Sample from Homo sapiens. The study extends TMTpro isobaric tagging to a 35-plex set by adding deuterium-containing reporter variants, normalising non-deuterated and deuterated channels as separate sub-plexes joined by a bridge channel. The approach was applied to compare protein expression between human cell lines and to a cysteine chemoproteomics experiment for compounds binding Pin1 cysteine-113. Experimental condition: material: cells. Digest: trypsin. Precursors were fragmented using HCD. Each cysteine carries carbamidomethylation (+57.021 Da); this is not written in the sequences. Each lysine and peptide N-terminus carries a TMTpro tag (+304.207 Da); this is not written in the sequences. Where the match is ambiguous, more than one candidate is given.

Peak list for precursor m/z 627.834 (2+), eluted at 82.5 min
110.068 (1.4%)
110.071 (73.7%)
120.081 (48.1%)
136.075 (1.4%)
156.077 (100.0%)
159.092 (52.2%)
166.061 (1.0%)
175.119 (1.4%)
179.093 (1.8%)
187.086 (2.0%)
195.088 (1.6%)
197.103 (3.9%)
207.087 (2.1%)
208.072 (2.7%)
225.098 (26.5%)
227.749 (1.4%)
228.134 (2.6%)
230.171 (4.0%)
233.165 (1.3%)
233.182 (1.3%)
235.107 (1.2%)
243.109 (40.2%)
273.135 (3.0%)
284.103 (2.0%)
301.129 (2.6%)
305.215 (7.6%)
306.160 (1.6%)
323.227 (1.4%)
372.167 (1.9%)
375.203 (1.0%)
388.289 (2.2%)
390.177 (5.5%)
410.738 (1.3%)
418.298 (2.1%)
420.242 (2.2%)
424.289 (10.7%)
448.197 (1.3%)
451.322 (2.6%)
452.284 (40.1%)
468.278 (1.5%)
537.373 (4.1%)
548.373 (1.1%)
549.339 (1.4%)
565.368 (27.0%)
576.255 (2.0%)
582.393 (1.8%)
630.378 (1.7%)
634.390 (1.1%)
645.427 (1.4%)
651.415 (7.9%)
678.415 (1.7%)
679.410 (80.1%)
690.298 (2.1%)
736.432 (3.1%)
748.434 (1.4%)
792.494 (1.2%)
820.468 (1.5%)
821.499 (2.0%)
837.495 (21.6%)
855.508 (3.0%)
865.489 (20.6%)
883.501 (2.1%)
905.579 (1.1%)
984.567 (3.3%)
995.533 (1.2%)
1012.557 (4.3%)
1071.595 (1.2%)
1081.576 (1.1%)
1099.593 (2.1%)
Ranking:
  FINWFSH (0.99)
Modified residues: only the fixed ones
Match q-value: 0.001
Source protein: Nuclear cap-binding protein subunit 1 (NCBP1, Q09161)
Neutral mass: 1253.653 Da
Termini: one end was not made by the enzyme
Ion assignments: 156.077 [y1], 679.410 [b3], 110.071 [immonium H], 159.092 [immonium W], 120.081 [immonium F], 243.109 [y2], 452.284 [b1], 565.368 [b2], 225.098 [y2-H2O], 837.495 [a4], 865.489 [b4], 424.289 [a1], 651.415 [a3], 305.215 [whole tag], 390.177 [y3], 1012.557 [b5], 537.373 [a2], 984.567 [a5], 273.135 [NW-CO internal], 301.129 [NW internal], 228.134 [IN internal], 1099.593 [b6], 690.298 [y5], 576.255 [y4], 372.167 [y3-H2O], 448.197 [NWF internal], 235.107 [FS internal], 1071.595 [a6], 995.533 [b5-NH3], 1081.576 [b6-H2O]